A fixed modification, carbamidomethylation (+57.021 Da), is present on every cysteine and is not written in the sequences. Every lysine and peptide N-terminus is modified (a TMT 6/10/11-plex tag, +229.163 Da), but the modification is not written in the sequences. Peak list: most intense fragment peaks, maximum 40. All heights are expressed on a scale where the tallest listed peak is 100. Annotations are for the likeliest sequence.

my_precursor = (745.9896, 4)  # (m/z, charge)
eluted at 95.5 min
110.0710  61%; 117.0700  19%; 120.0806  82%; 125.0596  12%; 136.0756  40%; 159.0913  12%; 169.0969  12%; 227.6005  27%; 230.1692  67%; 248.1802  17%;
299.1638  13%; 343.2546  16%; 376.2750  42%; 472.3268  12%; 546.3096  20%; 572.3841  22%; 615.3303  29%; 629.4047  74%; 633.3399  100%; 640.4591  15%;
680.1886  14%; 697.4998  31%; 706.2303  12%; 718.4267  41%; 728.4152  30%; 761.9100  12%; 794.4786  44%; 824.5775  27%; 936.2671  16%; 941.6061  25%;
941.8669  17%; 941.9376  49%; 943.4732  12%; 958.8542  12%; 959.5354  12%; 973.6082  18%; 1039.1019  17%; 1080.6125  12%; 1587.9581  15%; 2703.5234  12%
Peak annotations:
- y1 +K, 376.2750
- y9, 1587.9581
- y9++, 794.4786
- b1 +L, 343.2546
- b4 +LAL, 640.4591
- b6 +LA, 824.5775
- b9++ +LVK, 697.4998
- imm W, 159.0913
- whole tag, 230.1692
Peptide: LLALLALVKPEVWTLKEK [good]
Modified residues: only the fixed ones | Share of listed intensity explained: 24% | Bonds covered: 5 of 17 | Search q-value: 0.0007 | Protein match: Proteasome activator complex subunit 2 (Psme2, P97372) | Taxon: Mus musculus | Residues the ladder does not order: L2-L4, L5-A6, L7-K9, P10-E17

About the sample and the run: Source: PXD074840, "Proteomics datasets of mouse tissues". In terms of species, the sample is from Mus musculus. Conditions of this sample: strain: C57BL/6N; sex: male and female mixed in TMT set. Protease used: trypsin. Which instrument and fragmentation? Orbitrap Exploris 240 and HCD.